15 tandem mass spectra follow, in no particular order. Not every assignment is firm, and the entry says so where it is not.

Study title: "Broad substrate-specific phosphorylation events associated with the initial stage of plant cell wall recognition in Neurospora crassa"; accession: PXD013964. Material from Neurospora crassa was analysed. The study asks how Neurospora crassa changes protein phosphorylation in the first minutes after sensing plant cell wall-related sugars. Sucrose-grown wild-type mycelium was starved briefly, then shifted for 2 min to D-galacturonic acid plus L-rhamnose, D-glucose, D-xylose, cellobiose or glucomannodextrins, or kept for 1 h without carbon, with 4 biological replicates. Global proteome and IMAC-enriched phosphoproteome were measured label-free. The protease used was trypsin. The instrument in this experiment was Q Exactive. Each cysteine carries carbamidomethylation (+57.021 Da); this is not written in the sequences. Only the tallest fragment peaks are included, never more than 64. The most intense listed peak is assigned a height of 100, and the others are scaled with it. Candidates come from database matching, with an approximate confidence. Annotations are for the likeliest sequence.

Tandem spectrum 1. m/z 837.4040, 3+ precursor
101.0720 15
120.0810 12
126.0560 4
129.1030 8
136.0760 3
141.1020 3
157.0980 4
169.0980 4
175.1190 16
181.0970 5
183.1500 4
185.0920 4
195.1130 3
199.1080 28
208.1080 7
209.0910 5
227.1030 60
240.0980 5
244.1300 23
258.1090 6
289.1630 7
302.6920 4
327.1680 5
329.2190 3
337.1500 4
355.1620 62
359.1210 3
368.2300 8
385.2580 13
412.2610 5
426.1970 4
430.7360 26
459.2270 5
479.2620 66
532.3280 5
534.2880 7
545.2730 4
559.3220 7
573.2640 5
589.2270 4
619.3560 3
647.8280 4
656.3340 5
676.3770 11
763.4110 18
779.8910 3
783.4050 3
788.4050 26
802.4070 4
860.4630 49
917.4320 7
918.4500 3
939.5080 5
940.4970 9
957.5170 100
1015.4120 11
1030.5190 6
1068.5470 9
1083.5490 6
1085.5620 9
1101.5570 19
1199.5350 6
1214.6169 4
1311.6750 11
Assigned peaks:
- 101.0720: Q immonium
- 120.0810: F immonium
- 141.1020: internal-AP-CO
- 157.0980: internal-PS-CO
- 169.0980: internal-AP
- 175.1190: y1+
- 185.0920: internal-PS
- 195.1130: internal-PP
- 199.1080: internal-PE-CO
- 209.0910: internal-PE-H2O
- 227.1030: internal-PE
- 240.0980: internal-EQ-H2O
- 258.1090: internal-EQ
- 329.2190: b3+
- 337.1500: internal-PEQ-H2O
- 355.1620: internal-PEQ
- 359.1210: internal-NED
- 368.2300: y3-NH3+
- 385.2580: y3+
- 426.1970: internal-APEQ
- 430.7360: y8++
- 459.2270: b8-H3PO4++
- 479.2620: y9++
- 532.3280: y4+
- 534.2880: y10-H2O++
- 559.3220: b5-H3PO4+
- 573.2640: internal-PPSGSF
- 619.3560: y5+
- 647.8280: y12-NH3++
- 656.3340: y12++
- 676.3770: y6+
- 763.4110: y7+
- 802.4070: b7-H3PO4+
- 860.4630: y8+
- 917.4320: b8-H3PO4+
- 918.4500: y17-H2O++
- 939.5080: y9-H2O+
- 940.4970: y9-NH3+
- 957.5170: y9+
- 1015.4120: b8+
- 1030.5190: b9-H3PO4+
- 1068.5470: y10-NH3+
- 1101.5570: b10-H3PO4+
- 1199.5350: b10+
- 1214.6169: y11+
- 1311.6750: y12+
Putative peptide: KTVT[+79.9663]FNEDLAPEQPPSGSFPIR
Conf.: high, 85%
Could also be: KT[+79.9663]VTFNEDLAPEQPPSGSFPIR, very low, 15%
The site of the modification is ambiguous.

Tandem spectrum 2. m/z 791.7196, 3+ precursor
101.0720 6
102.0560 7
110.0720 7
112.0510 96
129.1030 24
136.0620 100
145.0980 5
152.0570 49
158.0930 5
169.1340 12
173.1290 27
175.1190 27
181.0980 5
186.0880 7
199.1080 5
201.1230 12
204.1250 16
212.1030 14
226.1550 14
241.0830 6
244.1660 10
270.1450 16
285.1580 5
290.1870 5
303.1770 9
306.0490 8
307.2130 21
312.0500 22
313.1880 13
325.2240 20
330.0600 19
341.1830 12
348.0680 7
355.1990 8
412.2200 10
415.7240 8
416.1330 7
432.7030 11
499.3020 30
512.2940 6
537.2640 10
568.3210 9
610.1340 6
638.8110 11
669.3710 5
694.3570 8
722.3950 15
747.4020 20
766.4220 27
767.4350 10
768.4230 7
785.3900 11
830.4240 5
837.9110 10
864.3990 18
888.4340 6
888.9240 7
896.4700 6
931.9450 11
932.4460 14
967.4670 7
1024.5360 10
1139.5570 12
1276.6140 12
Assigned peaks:
- 101.0720: Q immonium
- 102.0560: E immonium
- 158.0930: y1-NH3+
- 175.1190: y1+
- 226.1550: b2+
- 303.1770: y2+
- 307.2130: b3-H2O+
- 325.2240: b3+
- 355.1990: internal-PEK
- 432.7030: y7++
- 499.3020: y4+
- 568.3210: y5-H3PO4+
- 669.3710: y6-H3PO4+
- 766.4220: y7-H3PO4+
- 864.3990: y7+
Putative peptide: KPVPEKVEESEEQPTS[+79.9663]PVQR
Conf.: high, 90%

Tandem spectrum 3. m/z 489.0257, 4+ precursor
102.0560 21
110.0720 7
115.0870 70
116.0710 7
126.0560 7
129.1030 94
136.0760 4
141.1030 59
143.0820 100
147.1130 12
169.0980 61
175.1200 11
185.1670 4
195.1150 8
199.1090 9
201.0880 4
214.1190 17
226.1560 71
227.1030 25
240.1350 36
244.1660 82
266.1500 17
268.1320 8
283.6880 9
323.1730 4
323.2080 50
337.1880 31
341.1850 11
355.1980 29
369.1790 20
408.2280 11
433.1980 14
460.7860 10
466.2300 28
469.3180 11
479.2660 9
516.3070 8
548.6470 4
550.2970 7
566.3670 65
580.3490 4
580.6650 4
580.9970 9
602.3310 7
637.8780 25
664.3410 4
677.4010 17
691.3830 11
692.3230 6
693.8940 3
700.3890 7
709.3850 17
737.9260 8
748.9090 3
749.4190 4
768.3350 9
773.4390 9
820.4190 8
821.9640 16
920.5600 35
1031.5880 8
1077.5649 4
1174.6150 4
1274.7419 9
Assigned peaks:
- 102.0560: E immonium
- 115.0870: a2+
- 129.1030: y1-H2O+
- 141.1030: internal-AP-CO
- 143.0820: b2+
- 147.1130: y1+
- 169.0980: internal-AP
- 195.1150: internal-PP
- 199.1090: internal-EP-CO
- 201.0880: internal-AE
- 214.1190: b3+
- 226.1560: y2-H2O+
- 227.1030: internal-EP
- 240.1350: internal-AAP
- 244.1660: y2+
- 266.1500: internal-APP
- 283.6880: y5++
- 323.2080: internal-PPK
- 337.1880: internal-AAPP
- 355.1980: internal-PEK
- 369.1790: internal-PAAE
- 408.2280: b5+
- 460.7860: y8++
- 466.2300: internal-PPAAE
- 469.3180: y4+
- 479.2660: b6+
- 550.2970: b7+
- 566.3670: y5+
- 580.3490: y10-H2O++
- 580.6650: y16+++
- 637.8780: y11++
- 677.4010: y6-H2O+
- 693.8940: y12-NH3++
- 737.9260: y13++
- 773.4390: y14++
- 821.9640: y15++
- 920.5600: y8+
- 1274.7419: y11+
Putative peptide: AAAPPAAEPEKPKEPPKPK
Conf.: very high, 99%

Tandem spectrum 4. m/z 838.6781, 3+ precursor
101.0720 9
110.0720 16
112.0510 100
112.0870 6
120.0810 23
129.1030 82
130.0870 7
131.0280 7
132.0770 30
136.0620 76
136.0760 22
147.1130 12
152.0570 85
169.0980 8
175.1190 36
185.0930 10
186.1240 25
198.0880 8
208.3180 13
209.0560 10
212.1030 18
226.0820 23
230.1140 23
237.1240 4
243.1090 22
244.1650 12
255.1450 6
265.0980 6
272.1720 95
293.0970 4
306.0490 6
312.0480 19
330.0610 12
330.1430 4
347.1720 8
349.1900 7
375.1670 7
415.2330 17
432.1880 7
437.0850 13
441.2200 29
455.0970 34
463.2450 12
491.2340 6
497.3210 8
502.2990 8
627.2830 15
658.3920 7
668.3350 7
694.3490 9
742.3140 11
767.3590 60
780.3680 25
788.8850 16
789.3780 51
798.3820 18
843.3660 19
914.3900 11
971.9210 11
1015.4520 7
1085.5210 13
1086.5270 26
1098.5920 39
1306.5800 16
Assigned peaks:
- 101.0720: Q immonium
- 110.0720: H immonium
- 112.0870: R-NH3 immonium
- 175.1190: y1+
- 226.0820: b2-NH3+
- 243.1090: b2+
- 330.1430: b3+
- 441.2200: y3+
- 627.2830: y5+
- 742.3140: y6+
- 843.3660: y7+
- 914.3900: y8+
- 971.9210: y17-H3PO4++
- 1015.4520: y9+
Putative peptide: NQSGSS[+79.9663]QIKMEDNTATDADHER
Conf.: very low, 35%
Could also be: NQSGSSQIKMEDNT[+79.9663]ATDADHER, very low, 35%; NQSGS[+79.9663]SQIKMEDNTATDADHER, very low, 15%
The site of the modification is ambiguous.

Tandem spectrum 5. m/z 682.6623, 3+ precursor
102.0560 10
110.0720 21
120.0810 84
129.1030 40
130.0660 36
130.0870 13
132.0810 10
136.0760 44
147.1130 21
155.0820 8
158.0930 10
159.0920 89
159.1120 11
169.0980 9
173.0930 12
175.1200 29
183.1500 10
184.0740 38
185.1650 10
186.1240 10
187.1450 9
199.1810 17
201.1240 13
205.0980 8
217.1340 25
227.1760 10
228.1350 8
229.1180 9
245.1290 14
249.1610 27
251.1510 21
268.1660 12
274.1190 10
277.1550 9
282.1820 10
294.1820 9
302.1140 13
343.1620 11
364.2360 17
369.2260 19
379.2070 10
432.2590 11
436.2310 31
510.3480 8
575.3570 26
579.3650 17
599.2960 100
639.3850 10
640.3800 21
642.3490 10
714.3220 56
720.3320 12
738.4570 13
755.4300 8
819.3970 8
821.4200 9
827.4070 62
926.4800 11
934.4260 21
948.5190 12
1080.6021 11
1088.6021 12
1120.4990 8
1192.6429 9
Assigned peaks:
- 102.0560: E immonium
- 120.0810: F immonium
- 136.0760: Y immonium
- 158.0930: y1-NH3+
- 159.0920: W immonium
- 169.0980: b2-NH3+
- 175.1200: y1+
- 186.1240: b2+
- 201.1240: internal-LD-CO
- 205.0980: internal-GF
- 229.1180: internal-LD
- 274.1190: internal-DW-CO
- 302.1140: internal-DW
- 379.2070: y3+
- 436.2310: y4+
- 599.2960: y5+
- 714.3220: y6+
- 720.3320: b8+
- 819.3970: b9+
- 827.4070: y7+
- 926.4800: y8+
- 934.4260: b10+
- 1120.4990: b11+
Putative peptide: GKGYGGEAVDWVLDYGFGR
Conf.: very high, 99%

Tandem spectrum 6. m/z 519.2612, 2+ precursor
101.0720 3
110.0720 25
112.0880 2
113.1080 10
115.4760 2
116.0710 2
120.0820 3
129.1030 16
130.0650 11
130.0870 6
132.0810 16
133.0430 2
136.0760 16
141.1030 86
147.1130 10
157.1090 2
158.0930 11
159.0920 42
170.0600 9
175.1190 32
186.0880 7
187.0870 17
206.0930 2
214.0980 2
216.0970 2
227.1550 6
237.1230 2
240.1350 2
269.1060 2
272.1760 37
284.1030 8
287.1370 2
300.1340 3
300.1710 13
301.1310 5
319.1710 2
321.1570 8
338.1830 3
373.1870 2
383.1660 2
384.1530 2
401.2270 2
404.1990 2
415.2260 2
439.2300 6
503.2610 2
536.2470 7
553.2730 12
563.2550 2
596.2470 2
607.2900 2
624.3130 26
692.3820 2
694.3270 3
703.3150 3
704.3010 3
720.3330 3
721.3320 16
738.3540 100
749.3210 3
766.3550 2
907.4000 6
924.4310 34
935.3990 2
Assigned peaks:
- 112.0880: R-NH3 immonium
- 136.0760: Y immonium
- 157.1090: y1-H2O+
- 158.0930: y1-NH3+
- 159.0920: W immonium
- 175.1190: y1+
- 186.0880: internal-NA
- 216.0970: internal-NT
- 272.1760: a2+
- 287.1370: internal-ANT
- 300.1710: b2+
- 301.1310: internal-WN
- 321.1570: y2-NH3+
- 338.1830: y2+
- 439.2300: y3+
- 536.2470: y4-NH3+
- 553.2730: y4+
- 607.2900: y5-NH3+
- 624.3130: y5+
- 721.3320: y6-NH3+
- 738.3540: y6+
- 907.4000: y7-NH3+
- 924.4310: y7+
Putative peptide: IWNANTYR
Conf.: very high, 99%

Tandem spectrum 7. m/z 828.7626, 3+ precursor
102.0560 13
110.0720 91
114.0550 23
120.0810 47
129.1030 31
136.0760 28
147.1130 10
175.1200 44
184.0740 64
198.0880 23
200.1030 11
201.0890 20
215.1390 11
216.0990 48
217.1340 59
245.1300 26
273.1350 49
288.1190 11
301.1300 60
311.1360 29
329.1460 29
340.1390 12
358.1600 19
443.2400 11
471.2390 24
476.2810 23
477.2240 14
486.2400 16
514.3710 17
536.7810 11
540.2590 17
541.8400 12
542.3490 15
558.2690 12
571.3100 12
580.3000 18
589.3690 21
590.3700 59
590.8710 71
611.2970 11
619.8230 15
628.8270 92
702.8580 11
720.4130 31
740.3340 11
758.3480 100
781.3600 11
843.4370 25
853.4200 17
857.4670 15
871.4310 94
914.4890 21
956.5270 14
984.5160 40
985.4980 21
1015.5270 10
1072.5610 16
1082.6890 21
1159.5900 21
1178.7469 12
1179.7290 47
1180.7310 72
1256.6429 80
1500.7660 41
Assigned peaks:
- 102.0560: E immonium
- 110.0720: H immonium
- 120.0810: F immonium
- 136.0760: Y immonium
- 175.1200: y1+
- 198.0880: internal-GTG-H2O
- 201.0890: internal-AE
- 215.1390: internal-IT
- 216.0990: internal-GTG
- 217.1340: internal-PF-CO
- 245.1300: internal-PF
- 273.1350: a2+
- 288.1190: internal-SAE
- 301.1300: b2+
- 340.1390: b3-H2O+
- 443.2400: a4+
- 471.2390: b4+
- 476.2810: y4+
- 536.7810: y10++
- 540.2590: b5-H2O+
- 558.2690: b5+
- 580.3000: y11++
- 589.3690: y5+
- 611.2970: b6-H2O+
- 619.8230: y12-H2O++
- 628.8270: y12++
- 720.4130: y6+
- 740.3340: b7-H2O+
- 758.3480: b7+
- 843.4370: a8+
- 853.4200: b8-H2O+
- 857.4670: y7+
- 871.4310: b8+
- 914.4890: y8+
- 956.5270: a9+
- 984.5160: b9+
- 1015.5270: y9+
- 1072.5610: y10+
- 1159.5900: y11+
- 1256.6429: y12+
- 1500.7660: y14+
Putative peptide: HYGLSAELIPFPSGTGHMITSLR
Conf.: very high, 99%

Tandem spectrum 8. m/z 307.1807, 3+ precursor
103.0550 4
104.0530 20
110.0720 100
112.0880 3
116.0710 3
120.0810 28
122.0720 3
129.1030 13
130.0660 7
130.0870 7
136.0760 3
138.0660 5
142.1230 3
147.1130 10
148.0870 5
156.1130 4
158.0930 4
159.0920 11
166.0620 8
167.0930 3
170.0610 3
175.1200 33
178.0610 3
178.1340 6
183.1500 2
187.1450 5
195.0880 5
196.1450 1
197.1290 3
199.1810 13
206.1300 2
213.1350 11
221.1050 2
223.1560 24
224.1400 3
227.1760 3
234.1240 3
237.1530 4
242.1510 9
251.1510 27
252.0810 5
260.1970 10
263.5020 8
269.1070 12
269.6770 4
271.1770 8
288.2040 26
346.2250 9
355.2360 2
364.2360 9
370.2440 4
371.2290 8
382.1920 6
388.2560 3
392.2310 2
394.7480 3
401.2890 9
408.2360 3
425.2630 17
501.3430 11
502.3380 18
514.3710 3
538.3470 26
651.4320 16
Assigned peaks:
- 104.0530: M immonium
- 110.0720: H immonium
- 112.0880: R-NH3 immonium
- 158.0930: y1-NH3+
- 175.1200: y1+
- 199.1810: internal-LL-CO
- 213.1350: y3++
- 223.1560: internal-HL-CO
- 227.1760: internal-LL
- 251.1510: internal-HL
- 263.5020: y6+++
- 269.1070: b2+
- 269.6770: y4++
- 271.1770: y2-NH3+
- 288.2040: y2+
- 364.2360: internal-HLL
- 382.1920: b3+
- 394.7480: y6++
- 408.2360: y3-NH3+
- 425.2630: y3+
- 538.3470: y4+
- 651.4320: y5+
Putative peptide: MHLLHLR
Conf.: very high, 99%

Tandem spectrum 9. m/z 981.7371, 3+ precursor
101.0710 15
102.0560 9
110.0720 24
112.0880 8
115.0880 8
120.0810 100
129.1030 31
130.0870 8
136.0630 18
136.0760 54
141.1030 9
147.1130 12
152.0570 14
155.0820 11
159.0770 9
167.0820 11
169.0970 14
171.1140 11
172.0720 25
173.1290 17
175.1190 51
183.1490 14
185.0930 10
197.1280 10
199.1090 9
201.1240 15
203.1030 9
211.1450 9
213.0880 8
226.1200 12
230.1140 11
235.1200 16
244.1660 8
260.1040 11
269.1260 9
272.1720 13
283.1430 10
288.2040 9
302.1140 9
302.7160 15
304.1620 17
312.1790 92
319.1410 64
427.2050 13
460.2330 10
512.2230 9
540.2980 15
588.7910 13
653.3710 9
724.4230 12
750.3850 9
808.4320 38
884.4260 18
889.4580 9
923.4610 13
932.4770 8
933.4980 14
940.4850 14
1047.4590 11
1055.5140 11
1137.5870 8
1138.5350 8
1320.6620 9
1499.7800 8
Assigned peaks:
- 101.0710: Q immonium
- 102.0560: E immonium
- 110.0720: H immonium
- 112.0880: R-NH3 immonium
- 120.0810: F immonium
- 136.0760: Y immonium
- 155.0820: internal-PG
- 172.0720: b2+
- 173.1290: internal-SI-CO
- 175.1190: y1+
- 201.1240: internal-SI
- 226.1200: internal-QP
- 269.1260: internal-PGN
- 283.1430: internal-QPG
- 302.1140: b3-NH3+
- 312.1790: y2+
- 319.1410: b3+
- 427.2050: y3+
- 653.3710: y5+
- 923.4610: y8-NH3+
- 940.4850: y8+
- 1055.5140: y9+
Putative peptide: NGFYS[+79.9663]QPGNNFS[+79.9663]NTSIDSEALLDHR
Conf.: very low, 20%
Could also be: NGFYS[+79.9663]QPGNNFSNTS[+79.9663]IDSEALLDHR, very low, 15%; NGFYSQPGNNFS[+79.9663]NTS[+79.9663]IDSEALLDHR, very low, 15%; NGFYSQPGNNFSNT[+79.9663]S[+79.9663]IDSEALLDHR, very low, 10%
The site of the modification is ambiguous.

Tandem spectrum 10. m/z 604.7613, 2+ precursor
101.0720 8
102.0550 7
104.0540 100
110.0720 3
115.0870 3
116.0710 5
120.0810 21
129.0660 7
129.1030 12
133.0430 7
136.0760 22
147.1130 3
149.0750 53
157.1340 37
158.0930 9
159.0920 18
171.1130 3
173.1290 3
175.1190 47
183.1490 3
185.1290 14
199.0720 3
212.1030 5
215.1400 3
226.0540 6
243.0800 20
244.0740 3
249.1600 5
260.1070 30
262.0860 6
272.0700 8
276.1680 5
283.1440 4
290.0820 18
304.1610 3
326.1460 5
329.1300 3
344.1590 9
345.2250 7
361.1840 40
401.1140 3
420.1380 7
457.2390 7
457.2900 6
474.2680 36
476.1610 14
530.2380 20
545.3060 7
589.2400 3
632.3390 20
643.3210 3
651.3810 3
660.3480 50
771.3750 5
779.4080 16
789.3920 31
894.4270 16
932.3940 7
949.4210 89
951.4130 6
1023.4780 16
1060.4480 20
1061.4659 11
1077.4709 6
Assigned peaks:
- 101.0720: Q immonium
- 102.0550: E immonium
- 104.0540: M immonium
- 133.0430: C(cam) immonium
- 158.0930: y1-NH3+
- 159.0920: W immonium
- 171.1130: internal-LG
- 175.1190: y1+
- 243.0800: b2-NH3+
- 260.1070: b2+
- 262.0860: internal-CE-CO
- 272.0700: internal-CE-H2O
- 290.0820: internal-CE
- 304.1610: y2+
- 344.1590: y3-NH3+
- 361.1840: y3+
- 420.1380: b3+
- 457.2390: y4-NH3+
- 474.2680: y4+
- 476.1610: internal-CEW
- 530.2380: y8-H2O++
- 643.3210: y5-NH3+
- 660.3480: y5+
- 771.3750: y6-H2O+
- 789.3920: y6+
- 932.3940: y7-NH3+
- 949.4210: y7+
- 1060.4480: y8-NH3+
- 1077.4709: y8+
Putative peptide: MQCEWLGER
Conf.: very high, 99%

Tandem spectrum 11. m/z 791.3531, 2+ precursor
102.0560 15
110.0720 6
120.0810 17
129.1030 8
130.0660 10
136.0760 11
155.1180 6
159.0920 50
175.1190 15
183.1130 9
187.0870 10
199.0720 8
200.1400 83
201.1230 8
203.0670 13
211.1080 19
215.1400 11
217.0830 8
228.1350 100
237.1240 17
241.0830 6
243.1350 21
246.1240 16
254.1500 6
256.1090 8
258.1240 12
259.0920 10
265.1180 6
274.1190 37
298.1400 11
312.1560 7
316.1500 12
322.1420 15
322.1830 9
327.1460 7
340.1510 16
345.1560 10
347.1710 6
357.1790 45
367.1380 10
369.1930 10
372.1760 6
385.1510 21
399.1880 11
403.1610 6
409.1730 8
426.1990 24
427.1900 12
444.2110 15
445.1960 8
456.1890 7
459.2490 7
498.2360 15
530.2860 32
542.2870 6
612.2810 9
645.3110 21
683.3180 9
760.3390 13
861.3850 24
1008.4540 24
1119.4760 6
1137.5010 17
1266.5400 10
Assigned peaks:
- 102.0560: E immonium
- 110.0720: H immonium
- 120.0810: F immonium
- 175.1190: y1+
- 203.0670: b2+
- 298.1400: b3-H2O+
- 316.1500: b3+
- 322.1830: y2+
- 372.1760: internal-IEE
- 445.1960: b4+
- 459.2490: y3+
- 530.2860: y4+
- 645.3110: y5+
- 760.3390: y6+
- 861.3850: y7+
- 1008.4540: y8+
- 1119.4760: y9-H2O+
- 1137.5010: y9+
- 1266.5400: y10+
Putative peptide: SDIEEFTDDAHFR
Conf.: high, 90%

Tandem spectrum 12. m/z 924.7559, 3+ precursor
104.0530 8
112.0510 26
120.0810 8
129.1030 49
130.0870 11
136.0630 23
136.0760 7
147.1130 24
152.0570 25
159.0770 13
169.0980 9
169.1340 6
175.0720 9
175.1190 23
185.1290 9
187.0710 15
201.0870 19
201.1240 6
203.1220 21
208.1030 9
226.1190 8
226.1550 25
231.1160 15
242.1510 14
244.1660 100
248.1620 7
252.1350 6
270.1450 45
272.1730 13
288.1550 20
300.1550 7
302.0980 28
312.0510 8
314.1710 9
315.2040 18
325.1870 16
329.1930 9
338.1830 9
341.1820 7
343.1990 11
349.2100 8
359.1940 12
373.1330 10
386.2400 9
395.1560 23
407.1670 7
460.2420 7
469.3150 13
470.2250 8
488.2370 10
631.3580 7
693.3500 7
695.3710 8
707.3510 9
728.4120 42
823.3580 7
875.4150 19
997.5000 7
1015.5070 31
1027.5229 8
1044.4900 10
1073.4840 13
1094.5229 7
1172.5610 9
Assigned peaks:
- 104.0530: M immonium
- 129.1030: y1-H2O+
- 130.0870: y1-NH3+
- 147.1130: y1+
- 175.0720: b2+
- 248.1620: y2+
- 270.1450: b3-H2O+
- 288.1550: b3+
- 300.1550: internal-AEV
- 314.1710: internal-LAE
- 341.1820: b4-H2O+
- 349.2100: y3+
- 359.1940: b4+
- 460.2420: y4-NH3+
- 470.2250: b5-H2O+
- 488.2370: b5+
- 693.3500: y6+
- 997.5000: y9-H2O+
- 1015.5070: y9+
- 1044.4900: b11-NH3+
- 1172.5610: b12-NH3+
Putative peptide: SSLAEVSASQTQNRMS[+79.9663]PPQSEQTTK
Conf.: moderate, 65%
Could also be: SSLAEVS[+79.9663]ASQTQNRMSPPQSEQTTK, very low, 10%; SSLAEVSAS[+79.9663]QTQNRMSPPQSEQTTK, very low, 5%
The site of the modification is ambiguous.

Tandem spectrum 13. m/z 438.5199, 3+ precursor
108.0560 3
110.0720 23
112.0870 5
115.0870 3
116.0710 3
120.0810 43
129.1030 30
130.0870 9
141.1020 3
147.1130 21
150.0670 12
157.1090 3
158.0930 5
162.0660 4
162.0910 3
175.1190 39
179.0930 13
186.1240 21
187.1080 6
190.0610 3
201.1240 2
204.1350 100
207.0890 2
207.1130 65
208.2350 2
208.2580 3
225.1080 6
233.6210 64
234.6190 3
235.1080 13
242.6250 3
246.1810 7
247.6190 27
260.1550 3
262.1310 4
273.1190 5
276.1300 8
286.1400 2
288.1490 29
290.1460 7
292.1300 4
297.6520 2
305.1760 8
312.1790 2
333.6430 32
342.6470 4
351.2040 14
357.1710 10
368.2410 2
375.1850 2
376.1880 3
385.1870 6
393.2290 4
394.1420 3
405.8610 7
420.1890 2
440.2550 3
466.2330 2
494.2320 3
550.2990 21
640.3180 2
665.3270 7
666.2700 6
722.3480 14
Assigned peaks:
- 110.0720: H immonium
- 112.0870: R-NH3 immonium
- 120.0810: F immonium
- 157.1090: y1-H2O+
- 158.0930: y1-NH3+
- 175.1190: y1+
- 247.6190: b4-H3PO4++
- 260.1550: a2+
- 273.1190: y2-NH3+
- 276.1300: b5-H3PO4++
- 286.1400: internal-GDL
- 288.1490: b2+
- 290.1460: y2+
- 333.6430: b6-H3PO4++
- 357.1710: b3-H3PO4+
- 376.1880: internal-DLF
- 405.8610: precursor-H3PO4+++
- 420.1890: y3-NH3+
- 494.2320: b4-H3PO4+
- 550.2990: y4+
- 665.3270: y5+
- 722.3480: y6+
Putative peptide: RMS[+79.9663]HGDLFDR
Conf.: very high, 99%

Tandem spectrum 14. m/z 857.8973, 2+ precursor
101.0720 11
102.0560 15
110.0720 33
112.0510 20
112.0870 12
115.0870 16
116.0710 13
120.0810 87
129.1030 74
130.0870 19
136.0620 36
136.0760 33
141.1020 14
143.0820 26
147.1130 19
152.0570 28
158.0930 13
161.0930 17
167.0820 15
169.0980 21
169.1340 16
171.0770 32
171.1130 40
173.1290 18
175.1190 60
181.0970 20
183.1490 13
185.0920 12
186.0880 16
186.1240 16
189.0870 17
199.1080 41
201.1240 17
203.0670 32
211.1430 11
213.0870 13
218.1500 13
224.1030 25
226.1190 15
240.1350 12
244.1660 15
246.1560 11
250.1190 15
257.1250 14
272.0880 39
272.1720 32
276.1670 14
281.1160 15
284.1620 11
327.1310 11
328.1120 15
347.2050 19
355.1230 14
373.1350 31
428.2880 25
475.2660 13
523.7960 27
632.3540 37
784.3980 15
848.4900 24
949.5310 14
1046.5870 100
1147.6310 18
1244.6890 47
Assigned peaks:
- 112.0870: R-NH3 immonium
- 158.0930: y1-NH3+
- 175.1190: y1+
- 203.0670: b2+
- 272.0880: b3-H3PO4+
- 276.1670: y2+
- 347.2050: y3+
- 373.1350: b4-H3PO4+
- 475.2660: y9++
- 523.7960: y10++
- 848.4900: y8+
- 949.5310: y9+
- 1046.5870: y10+
- 1147.6310: y11+
- 1244.6890: y12+
Putative peptide: SDS[+79.9663]TPTPTSSTLLATR
Conf.: low, 45%
Could also be: SDST[+79.9663]PTPTSSTLLATR, low, 45%; S[+79.9663]DSTPTPTSSTLLATR, very low, 5%
The site of the modification is ambiguous.

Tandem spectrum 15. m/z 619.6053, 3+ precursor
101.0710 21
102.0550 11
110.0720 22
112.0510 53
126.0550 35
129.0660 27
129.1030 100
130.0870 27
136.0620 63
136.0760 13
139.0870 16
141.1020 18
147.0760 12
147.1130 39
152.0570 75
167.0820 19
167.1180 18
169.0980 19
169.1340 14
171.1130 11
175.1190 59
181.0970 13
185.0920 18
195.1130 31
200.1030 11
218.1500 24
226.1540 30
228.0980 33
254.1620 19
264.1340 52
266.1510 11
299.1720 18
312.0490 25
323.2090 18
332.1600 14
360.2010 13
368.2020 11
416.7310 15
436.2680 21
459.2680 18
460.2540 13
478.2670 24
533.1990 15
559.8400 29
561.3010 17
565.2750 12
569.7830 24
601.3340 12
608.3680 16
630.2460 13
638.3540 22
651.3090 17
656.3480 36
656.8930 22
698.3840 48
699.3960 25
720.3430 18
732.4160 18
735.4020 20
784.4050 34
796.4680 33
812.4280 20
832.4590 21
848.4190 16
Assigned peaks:
- 175.1190: y1+
- 332.1600: y6++
- 360.2010: y3+
- 459.2680: y4+
- 533.1990: b5-H3PO4+
- 630.2460: b6-H3PO4+
- 656.3480: y7-CH4SO+
- 720.3430: y7+
- 784.4050: y9-CH4SO+
- 848.4190: y9+
Putative peptide: SM[+15.9949]TNT[+79.9663]PPALGAGGM[+15.9949]VNAR
Conf.: low, 50%
Could also be: S[+79.9663]M[+15.9949]TNTPPALGAGGM[+15.9949]VNAR, very low, 35%
The site of the modification is ambiguous.